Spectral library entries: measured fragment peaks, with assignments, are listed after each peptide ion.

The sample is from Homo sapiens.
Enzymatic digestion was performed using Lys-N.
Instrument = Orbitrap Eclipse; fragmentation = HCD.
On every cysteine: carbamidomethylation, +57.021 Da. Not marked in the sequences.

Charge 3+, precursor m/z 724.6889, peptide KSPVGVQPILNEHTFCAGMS
129.102/100
968.993/61 (b18²⁺+i)
120.081/50 (imm. F)
968.490/36 (b18²⁺)
696.403/35 (b7)
229.040/31
237.089/25 (y2)
904.462/24 (b16²⁺)
568.341/23 (b6)
858.956/19
750.911/19 (b14²⁺)
643.342/18
159.092/17
743.385/17
810.428/17
156.076/16
742.394/15 (b14-NH3²⁺)
939.984/15 (b17²⁺)
815.932/15 (b15-NH3²⁺)
469.278/15 (b5)
890.459/15
161.075/14
700.369/14
1241.577/14
1240.573/14
828.458/14
183.149/13
189.069/13
1089.560/13
959.487/13 (b18-H2O²⁺)
824.434/13 (b15²⁺)
876.792/12
173.092/12
1263.693/12 (b12+i)
1112.511/12
1262.697/12 (b12)
741.901/11 (b14-H2O²⁺)
679.365/11 (b7-NH3)
833.442/11
136.076/11
860.940/11
644.320/11
133.043/10 (imm. C(cam))
678.387/10 (b7-H2O)
877.456/10
353.217/10 (internal-PVGV)
130.065/10
1524.756/9
625.097/9
177.087/9
412.255/9 (b4)
481.271/9
556.321/9
559.817/9
228.133/9
874.427/8
714.374/8
214.895/8
307.533/8
219.079/8 (y2-H2O)
226.120/8
697.885/8
600.562/8
121.972/7
Match confidence: high

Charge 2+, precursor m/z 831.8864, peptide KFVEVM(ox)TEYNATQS
229.019/100
1143.543/65 (b9)
980.476/65 (b8)
216.097/59 (y2-H2O)
217.082/48 (y2-NH3)
129.102/46
234.108/40 (y2)
603.345/39 (b5)
1328.633/38 (b11)
230.112/37 (internal-TQ)
750.387/32 (b6)
1257.592/31 (b10)
664.813/27 (b11²⁺)
799.409/27
1115.528/26
335.156/25 (y3)
318.131/24 (y3-NH3)
269.122/23
136.075/22 (imm. Y)
481.735/21 (b8-H2O²⁺)
1429.673/21 (b12)
827.201/20
443.560/18
375.239/18 (b3)
282.737/16
185.980/15
294.867/15
280.093/14
Match confidence: high